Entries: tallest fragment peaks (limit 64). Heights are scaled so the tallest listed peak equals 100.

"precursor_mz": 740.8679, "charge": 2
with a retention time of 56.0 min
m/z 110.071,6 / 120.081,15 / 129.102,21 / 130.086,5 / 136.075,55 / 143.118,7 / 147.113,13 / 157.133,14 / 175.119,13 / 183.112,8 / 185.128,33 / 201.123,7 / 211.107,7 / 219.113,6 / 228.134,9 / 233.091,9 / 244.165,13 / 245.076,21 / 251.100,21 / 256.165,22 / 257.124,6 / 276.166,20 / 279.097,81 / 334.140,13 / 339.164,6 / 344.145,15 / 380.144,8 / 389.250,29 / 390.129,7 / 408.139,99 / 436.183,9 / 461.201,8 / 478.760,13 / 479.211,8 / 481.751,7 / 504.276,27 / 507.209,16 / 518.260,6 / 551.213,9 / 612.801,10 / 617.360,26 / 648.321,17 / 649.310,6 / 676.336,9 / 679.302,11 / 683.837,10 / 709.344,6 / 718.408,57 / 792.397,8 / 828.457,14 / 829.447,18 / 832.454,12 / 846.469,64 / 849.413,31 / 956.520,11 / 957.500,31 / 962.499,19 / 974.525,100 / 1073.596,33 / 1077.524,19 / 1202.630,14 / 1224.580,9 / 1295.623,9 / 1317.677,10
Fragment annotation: 136.08 = Imm-Y; 175.12 = y1; 228.13 = int. VQ; 245.08 = int. DE; 251.10 = a2; 257.12 = int. QQ; 276.17 = y2; 279.10 = b2; 344.15 = int. DEV; 380.14 = a3; 389.25 = y3; 390.13 = b3-H2O; 408.14 = b3; 478.76 = y8-H2O++; 479.21 = a4; 504.28 = y4; 507.21 = b4; 617.36 = y5; 718.41 = y6; 828.46 = y7-H2O; 829.45 = y7-NH3; 846.47 = y7; 956.52 = y8-H2O; 957.50 = y8-NH3; 974.53 = y8; 1073.60 = y9; 1202.63 = y10
Proposed peptide: YDEVQQTLDITR [secure]
Modifications: none | Error: +0.5 ppm | Explained intensity: 66% | Backbone bonds with an ion: 10 of 11 | Protein's organism: Nasonia vitripennis | Observed mass: 1479.721 Da | Order not fixed by the main ion series: Y1-D2

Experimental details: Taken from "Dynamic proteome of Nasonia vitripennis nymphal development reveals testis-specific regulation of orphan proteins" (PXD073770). The sample derives from Nasonia vitripennis. The digesting enzyme was trypsin. The experiment used Q Exactive HF as its mass spectrometer.